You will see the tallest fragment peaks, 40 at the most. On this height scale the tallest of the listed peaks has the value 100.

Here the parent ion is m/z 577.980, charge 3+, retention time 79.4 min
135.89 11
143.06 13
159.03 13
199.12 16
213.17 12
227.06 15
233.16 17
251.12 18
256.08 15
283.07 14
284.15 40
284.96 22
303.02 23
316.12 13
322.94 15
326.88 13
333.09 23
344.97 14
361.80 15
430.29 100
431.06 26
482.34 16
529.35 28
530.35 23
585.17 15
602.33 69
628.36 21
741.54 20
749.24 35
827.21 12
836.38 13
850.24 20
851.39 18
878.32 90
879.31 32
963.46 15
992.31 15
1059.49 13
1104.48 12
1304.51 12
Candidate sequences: {"[+57.0215]-LRC[+57.0215]DFEILVVPWK": 0.70}
Neutral mass: 1730.918 Da
Annotated peaks: 430.29 y3; 878.32 b6; 602.33 b4 or b9 2+; 749.24 b5; 879.31 b6 isotope; 529.35 y4; 333.09 y2; 628.36 y5; 741.54 y6; 585.17 b4-NH3; 316.12 y2-NH3; 143.06 a1; 159.03 Imm-W; 1104.48 b8

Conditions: Protease for the digest: trypsin. MS2 fragmentation method: HCD. MS2 resolution: low (0.5 m/z tolerance).